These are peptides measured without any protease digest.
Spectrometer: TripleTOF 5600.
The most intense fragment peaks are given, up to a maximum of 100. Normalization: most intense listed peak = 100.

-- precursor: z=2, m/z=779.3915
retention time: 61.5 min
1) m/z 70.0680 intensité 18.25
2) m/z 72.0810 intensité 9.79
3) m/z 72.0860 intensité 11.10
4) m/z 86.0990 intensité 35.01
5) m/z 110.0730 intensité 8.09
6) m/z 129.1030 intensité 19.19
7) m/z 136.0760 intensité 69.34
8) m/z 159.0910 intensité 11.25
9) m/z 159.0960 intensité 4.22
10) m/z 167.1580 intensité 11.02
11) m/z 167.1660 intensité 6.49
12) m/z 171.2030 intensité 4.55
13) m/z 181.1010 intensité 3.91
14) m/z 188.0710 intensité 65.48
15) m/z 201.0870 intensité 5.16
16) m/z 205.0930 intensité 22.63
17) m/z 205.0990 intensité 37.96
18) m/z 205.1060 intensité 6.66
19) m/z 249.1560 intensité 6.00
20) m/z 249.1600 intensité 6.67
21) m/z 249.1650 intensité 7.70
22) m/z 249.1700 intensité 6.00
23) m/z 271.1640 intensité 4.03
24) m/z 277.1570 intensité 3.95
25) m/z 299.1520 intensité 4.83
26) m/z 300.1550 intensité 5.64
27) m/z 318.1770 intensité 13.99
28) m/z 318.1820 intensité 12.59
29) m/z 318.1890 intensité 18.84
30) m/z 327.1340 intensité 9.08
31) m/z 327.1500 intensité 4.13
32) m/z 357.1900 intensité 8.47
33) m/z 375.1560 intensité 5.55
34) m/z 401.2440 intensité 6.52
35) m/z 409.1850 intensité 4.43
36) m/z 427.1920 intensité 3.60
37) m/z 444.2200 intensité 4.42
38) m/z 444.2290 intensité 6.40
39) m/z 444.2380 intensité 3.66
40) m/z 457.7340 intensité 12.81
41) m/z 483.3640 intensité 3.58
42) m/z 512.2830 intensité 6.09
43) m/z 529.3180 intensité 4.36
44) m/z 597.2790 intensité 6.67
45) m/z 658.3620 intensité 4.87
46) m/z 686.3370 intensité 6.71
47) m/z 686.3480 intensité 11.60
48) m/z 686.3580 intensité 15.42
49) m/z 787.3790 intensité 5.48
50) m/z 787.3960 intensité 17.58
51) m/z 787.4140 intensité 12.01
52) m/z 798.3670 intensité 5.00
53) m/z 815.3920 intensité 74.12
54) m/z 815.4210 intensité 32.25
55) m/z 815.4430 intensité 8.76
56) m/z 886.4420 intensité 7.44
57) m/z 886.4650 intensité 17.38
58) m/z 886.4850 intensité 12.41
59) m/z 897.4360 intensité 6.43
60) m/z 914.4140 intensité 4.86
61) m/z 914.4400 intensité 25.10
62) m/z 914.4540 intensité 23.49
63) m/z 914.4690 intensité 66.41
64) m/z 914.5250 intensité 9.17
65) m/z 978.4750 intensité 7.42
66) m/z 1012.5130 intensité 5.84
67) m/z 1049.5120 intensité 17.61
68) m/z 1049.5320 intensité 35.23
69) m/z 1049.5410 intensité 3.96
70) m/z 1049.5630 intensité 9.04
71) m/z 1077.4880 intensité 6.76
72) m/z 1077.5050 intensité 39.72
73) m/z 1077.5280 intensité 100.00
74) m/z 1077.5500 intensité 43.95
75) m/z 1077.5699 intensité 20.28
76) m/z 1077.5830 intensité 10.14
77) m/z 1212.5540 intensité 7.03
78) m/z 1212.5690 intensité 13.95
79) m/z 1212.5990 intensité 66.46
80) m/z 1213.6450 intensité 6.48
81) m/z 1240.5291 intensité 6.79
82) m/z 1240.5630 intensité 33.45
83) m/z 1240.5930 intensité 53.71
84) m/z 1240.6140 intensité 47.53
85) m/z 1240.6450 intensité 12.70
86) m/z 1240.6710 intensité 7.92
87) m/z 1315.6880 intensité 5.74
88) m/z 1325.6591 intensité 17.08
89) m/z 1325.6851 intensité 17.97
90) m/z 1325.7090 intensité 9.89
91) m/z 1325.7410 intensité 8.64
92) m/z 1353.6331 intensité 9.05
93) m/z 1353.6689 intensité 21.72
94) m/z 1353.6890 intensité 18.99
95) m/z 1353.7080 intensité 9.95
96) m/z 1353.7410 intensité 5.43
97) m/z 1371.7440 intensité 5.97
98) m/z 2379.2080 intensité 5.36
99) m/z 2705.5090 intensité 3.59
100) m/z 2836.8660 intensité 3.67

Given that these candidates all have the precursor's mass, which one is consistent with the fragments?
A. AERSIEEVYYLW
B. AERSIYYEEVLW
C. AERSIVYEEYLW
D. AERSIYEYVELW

Answer A: AERSIEEVYYLW. A count of matched b and y ions gives 12 for A, 7 for B, 8 for C and 7 for D.

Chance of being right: 0.99
Peaks accounted for: 72.08 = immonium V, 86.10 = immonium L/I, 136.08 = immonium Y, 159.09 = immonium W, 201.09 = b2, 205.10 = y1, 318.18 = y2, 357.19 = b3, 427.19 = b4-NH3, 444.22 = b4, 457.73 = b8^2, 686.35 = b6, 787.40 = a7, 798.37 = b7-NH3, 815.39 = b7, 886.47 = a8, 897.44 = b8-NH3, 914.45 = b8, 1049.53 = a9, 1077.53 = b9, 1212.60 = a10, 1240.59 = b10, 1325.69 = a11, 1353.67 = b11